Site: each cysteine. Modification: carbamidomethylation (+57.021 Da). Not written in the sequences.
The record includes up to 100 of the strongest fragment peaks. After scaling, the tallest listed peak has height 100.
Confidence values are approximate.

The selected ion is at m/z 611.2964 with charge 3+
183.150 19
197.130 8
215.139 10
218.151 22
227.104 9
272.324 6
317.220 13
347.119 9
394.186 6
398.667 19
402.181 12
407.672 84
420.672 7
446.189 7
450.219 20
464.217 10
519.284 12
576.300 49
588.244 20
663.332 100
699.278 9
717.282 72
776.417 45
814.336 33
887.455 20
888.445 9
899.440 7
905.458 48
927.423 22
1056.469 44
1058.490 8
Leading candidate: TYHGEEPIELSGSDVAK (0.99)
Modified residues: none; Molecular formula: C79H122N20O30; Share of listed intensity explained: 87%; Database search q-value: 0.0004; Protein match: Spectrin beta chain (BV898_08135, A0A1W0WRL2); Position in protein: 2246-2262; Order taken from the database: T1-H3, G4-E5, S13-D14, A16-K17
Ions assigned:
218.151: y2
227.104: int(EP)
317.220: y3
347.119: int(SGSD)
398.667: b7-H2O 2+
402.181: b3
407.672: b7 2+
464.217: b8 2+
519.284: y5
576.300: y6
588.244: b5
663.332: y7
699.278: b6-H2O
717.282: b6
776.417: y8
814.336: b7
887.455: y9-H2O
888.445: y9-NH3
905.458: y9
927.423: b8
1056.469: b9

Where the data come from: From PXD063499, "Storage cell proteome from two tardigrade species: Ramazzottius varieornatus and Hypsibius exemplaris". Species listed for the study: Ramazzottius varieornatus and Hypsibius exemplaris. Two tardigrade species with different desiccation tolerance were compared by proteomics of their isolated storage cells, aiming to identify protein differences that could explain the tolerance disparity. Storage cells were isolated from starved adult animals of each species. Conditions of this sample: material: storage cells; treatment: starved 48 h. Protein cleavage by trypsin. MS instrument: Orbitrap Exploris 480 | fragmentation: HCD.